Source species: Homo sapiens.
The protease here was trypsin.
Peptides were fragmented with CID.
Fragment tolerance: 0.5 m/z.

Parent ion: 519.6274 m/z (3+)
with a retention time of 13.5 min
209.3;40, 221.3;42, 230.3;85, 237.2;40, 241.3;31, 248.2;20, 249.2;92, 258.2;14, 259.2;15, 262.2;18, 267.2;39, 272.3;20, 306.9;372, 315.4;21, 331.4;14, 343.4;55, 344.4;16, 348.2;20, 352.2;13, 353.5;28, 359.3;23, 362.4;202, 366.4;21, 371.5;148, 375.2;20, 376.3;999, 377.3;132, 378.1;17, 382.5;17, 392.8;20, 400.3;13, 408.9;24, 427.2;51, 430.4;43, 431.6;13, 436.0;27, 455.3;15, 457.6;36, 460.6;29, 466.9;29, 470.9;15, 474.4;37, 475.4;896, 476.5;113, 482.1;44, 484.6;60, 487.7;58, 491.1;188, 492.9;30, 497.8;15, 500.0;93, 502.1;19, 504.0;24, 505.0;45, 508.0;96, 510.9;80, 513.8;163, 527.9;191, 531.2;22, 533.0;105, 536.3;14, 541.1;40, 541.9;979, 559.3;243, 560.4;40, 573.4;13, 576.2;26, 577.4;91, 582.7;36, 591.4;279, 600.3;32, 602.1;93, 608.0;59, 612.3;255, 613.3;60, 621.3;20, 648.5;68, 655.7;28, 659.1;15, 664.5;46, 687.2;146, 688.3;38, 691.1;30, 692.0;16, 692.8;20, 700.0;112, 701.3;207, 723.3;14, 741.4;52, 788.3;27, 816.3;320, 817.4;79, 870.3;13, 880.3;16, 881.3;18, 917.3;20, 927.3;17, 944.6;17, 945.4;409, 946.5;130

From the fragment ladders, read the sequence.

The precursor ion (m/z 519.6274, charge 3+) has a neutral mass of 1555.860 Da.

y series (read from the C-terminus; start 19.018, water plus a proton):
y1 376.3: +357.3 = K(+229.16)
y2 475.4: +99.1 = V
y3 612.3: +136.9 = H
y4 741.4: +129.1 = E
From the last y ion up to MH+: 815.5 = an unassigned stretch

The b ions, taken from the N-terminus, build up from a proton (1.007):
b ion 559.3: +558.3 = an unassigned stretch
b ion 687.2: +127.9 = Q
b ion 816.3: +129.1 = E
b ion 945.4: +129.1 = E
Gap from the last b ion to MH+ - H2O: 593.5 = an unassigned stretch

So far the sequence reads [gap 558.3]QEEHVK(tmt), with masses in place of the unread parts.

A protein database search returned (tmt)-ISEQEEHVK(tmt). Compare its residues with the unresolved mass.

(tmt)-ISE weighs 558.322, for the gap of 558.3.
The whole peptide comes to 1555.861 Da, against 1555.860 measured.

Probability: 99%
Peak assignments: 376.3 [y1], 541.9 [b7++], 475.4 [y2], 945.4 [b6], 306.9 [y3++], 816.3 [b5], 591.4 [b8++], 612.3 [y3], 559.3 [b3], 513.8 [parent-H2O+++], 371.5 [y4++], 687.2 [b4], 377.3 [y1 M+1], 946.5 [b6 M+1], 476.5 [y2 M+1], 500.0 [y6++], 817.4 [b5 M+1], 613.3 [y3 M+1], 741.4 [y4], 560.4 [b3 M+1], 688.3 [b4 M+1], 531.2 [a3]